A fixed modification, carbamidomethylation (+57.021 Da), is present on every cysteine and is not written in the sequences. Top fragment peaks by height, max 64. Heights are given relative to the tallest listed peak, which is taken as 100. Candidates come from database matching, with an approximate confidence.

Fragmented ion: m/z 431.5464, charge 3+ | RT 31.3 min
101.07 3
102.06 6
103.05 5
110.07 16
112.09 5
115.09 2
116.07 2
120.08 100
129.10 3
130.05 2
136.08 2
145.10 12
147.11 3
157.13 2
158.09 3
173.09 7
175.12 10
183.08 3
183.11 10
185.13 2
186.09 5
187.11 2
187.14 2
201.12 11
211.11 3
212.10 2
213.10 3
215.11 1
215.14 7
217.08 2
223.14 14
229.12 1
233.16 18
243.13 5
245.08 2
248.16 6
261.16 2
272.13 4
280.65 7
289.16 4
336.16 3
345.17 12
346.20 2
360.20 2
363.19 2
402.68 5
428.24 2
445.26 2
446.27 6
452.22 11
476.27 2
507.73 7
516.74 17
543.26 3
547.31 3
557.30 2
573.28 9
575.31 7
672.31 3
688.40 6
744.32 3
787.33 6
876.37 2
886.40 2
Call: FLEVDEDRNR (99%)
Modifications: none | Chemical formula: C54H85N17O20 | Cleavages seen: 9 of 9 | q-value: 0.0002 | Protein: Small ribosomal subunit protein bS1 (rpsA, P46228) | Position in protein: 168-177 | Taxon: Synechococcus sp. | Order not shown by the fragments: none
Annotated peaks: imm(F) 120.08; a_2 233.16; y_8^2 516.74; y_3^2 223.14; y_5^2 345.17; int(EV-CO) 201.12; y_7^2 452.22; y_1 175.12; y_9^2 573.28; y_8-H2O^2 507.73; int(LE-CO) 215.14; y_4^2 280.65; imm(E) 102.06; y_6-NH3 787.33; imm(R-NH3) 112.09; y_6^2 402.68; int(LE) 243.13; y_2-NH3 272.13; y_2 289.16; y_1-NH3 158.09; y_5-H2O^2 336.16; y_4-NH3 543.26; int(EV-H2O) 211.11; y_5-NH3 672.31; y_7-NH3 886.40; y_3 445.26; b_2 261.16; y_3-NH3 428.24; int(DE) 245.08; int(DE-CO) 217.08; int(EV) 229.12

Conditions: Sample from Synechococcus elongatus PCC 7942 = FACHB-805. Experimental condition: strain: PCC 7942; material: isolated thylakoid membranes; genotype: wild type; medium: BG11; treatment: growth light (40 µmol photons m-2 s-1); time: 14 days. Peptides were generated by digestion with trypsin. Instrument = Q Exactive.